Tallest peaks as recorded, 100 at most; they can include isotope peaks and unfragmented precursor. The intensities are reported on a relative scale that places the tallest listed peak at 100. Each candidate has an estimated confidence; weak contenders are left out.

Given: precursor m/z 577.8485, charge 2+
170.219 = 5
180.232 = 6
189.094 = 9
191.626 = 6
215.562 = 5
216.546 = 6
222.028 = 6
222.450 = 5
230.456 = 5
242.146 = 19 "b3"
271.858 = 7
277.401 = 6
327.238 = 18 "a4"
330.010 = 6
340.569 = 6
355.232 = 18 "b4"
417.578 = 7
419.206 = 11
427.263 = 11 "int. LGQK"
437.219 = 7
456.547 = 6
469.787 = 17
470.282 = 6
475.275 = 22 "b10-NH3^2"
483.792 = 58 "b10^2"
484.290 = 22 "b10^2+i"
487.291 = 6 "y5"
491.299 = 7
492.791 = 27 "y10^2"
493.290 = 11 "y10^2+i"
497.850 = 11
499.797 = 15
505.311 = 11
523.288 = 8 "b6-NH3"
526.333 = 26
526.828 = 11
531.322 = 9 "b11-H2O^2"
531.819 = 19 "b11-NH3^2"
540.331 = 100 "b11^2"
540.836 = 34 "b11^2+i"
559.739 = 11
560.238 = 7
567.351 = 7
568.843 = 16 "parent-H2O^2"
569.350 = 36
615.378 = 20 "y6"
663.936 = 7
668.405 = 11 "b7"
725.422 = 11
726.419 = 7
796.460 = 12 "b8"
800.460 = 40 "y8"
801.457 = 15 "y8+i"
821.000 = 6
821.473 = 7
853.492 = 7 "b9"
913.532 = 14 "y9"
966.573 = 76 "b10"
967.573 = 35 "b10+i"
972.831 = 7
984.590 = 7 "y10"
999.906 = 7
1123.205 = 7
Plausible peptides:
#1 VAALGQKQGILG (confident, 99%)
Modifications: none; Monoisotopic mass: 1153.6819 Da; Cleavages seen: 9 of 11; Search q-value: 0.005; Protein: Cell cycle and apoptosis regulator protein 2 (CCAR2, Q8N163); Position in protein: 132-143; Measured neutral mass: 1153.682 Da; Stretches of unproven order: V1-A2, G5-Q6

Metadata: Biological source: Homo sapiens. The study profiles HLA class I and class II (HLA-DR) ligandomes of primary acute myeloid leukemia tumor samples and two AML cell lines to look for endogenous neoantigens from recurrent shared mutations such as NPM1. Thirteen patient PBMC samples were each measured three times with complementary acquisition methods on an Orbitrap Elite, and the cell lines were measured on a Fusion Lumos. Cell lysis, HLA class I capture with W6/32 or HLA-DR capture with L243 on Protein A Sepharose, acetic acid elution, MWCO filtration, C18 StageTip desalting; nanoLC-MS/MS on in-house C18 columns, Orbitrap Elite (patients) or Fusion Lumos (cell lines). Sample conditions: material: peripheral blood mononuclear cells; clinical group: acute myeloid leukemia; extract: HLA-bound peptides (immunoprecipitation). A protease was not used on the sample before the peptides were measured. The experiment used CID for fragmentation.